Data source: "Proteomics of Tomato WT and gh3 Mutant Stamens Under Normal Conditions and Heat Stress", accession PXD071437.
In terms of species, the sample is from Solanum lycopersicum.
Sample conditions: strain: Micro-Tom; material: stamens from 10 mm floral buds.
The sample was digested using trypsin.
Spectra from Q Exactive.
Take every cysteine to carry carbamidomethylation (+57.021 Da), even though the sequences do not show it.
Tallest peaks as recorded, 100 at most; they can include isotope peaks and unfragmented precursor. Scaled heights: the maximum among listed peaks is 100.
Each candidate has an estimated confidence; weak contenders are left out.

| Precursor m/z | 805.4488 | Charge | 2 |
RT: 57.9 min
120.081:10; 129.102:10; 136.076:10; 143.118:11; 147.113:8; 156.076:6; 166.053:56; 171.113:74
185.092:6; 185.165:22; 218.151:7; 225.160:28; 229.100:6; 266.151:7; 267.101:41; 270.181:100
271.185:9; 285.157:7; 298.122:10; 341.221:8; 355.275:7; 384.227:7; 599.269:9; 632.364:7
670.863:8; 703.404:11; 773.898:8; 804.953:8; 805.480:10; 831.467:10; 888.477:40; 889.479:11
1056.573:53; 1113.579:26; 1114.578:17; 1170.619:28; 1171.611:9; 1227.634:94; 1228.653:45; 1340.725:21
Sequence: VAVIGGGPAGGAAAETLAK 0.99
Modifications: none | Precursor error: -0.3 ppm | Explained intensity: 65% | Cleavages seen: 12 of 18 | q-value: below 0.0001 | Precursor neutral mass: 1608.883 Da
Assigned peaks: b3 (270.181); y15 (1227.634); b2 (171.113); y12 (1056.573); y10 (888.477); y14 (1170.619); y13 (1113.579); y16 (1340.725); y13 isotope (1114.578); y10 isotope (889.479); y7 (703.404); a2 (143.118); y1-H2O (129.102); y9 (831.467); b3 isotope (271.185); int. AVIG (341.221); y1 (147.113); y16++ (670.863); y2 (218.151); int. IGGG (285.157); y6 (632.364)